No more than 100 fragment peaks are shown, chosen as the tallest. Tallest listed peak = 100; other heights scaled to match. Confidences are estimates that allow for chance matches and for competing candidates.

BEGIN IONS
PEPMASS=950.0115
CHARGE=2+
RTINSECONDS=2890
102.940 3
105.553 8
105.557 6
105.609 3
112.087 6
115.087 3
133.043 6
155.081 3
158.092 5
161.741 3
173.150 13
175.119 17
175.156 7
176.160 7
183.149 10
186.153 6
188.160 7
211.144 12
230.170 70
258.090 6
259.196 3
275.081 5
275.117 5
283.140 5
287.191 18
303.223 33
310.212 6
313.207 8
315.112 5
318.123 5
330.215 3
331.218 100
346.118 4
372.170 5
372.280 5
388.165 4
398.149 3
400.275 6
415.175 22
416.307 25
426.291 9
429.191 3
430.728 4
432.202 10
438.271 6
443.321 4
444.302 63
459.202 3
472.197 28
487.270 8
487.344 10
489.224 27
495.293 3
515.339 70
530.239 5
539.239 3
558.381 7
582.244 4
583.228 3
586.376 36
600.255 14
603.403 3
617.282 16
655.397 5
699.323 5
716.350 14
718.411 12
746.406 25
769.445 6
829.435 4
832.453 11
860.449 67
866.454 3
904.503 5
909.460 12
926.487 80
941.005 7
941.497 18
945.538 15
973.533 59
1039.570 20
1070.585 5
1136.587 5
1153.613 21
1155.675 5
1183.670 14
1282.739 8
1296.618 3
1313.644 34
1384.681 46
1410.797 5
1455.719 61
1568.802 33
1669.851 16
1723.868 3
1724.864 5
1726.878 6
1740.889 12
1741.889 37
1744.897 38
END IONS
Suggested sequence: [TMT6plex]-TIAAC[Carbamidomethyl]NLPIVQGPC[Carbamidomethyl]R, 99%
Share of listed intensity explained: 81%
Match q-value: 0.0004
Measured neutral mass: 1898.008 Da
Fragment ions:
112.087: immonium R-NH3
133.043: immonium C(cam)
155.081: int GP
158.092: y1-NH3
175.119: y1
183.149: int LP-CO
211.144: int LP
230.170: intact tag
258.090: int PC[Carbamidomethyl]
275.081: int C[Carbamidomethyl]N
283.140: int QGP
303.223: a1
310.212: int PIV
315.112: int GPC[Carbamidomethyl]
318.123: y2-NH3
331.218: b1
346.118: int AC[Carbamidomethyl]N
388.165: int C[Carbamidomethyl]NL
415.175: y3-NH3
416.307: a2
426.291: b2-H2O
432.202: y3
438.271: int NLPI
444.302: b2
459.202: int AC[Carbamidomethyl]NL
472.197: y4-NH3
487.344: a3
489.224: y4
495.293: int PIVQG
515.339: b3
558.381: a4
586.376: b4
600.255: y5-NH3
617.282: y5
699.323: y6-NH3
716.350: y6
718.411: a5
746.406: b5
829.435: y7
832.453: a6
860.449: b6
909.460: y8-NH3
926.487: y8
941.005: parent-H2O²⁺
941.497: parent-NH3²⁺
945.538: a7
973.533: b7
1039.570: y9
1070.585: b8
1136.587: y10-NH3
1153.613: y10
1155.675: a9
1183.670: b9
1282.739: b10
1296.618: y11-NH3
1313.644: y11
1384.681: y12
1410.797: b11
1455.719: y13
1568.802: y14

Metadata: Source species: Rattus norvegicus. For digestion, trypsin was used. Fragmentation: HCD; instrument: Q Exactive.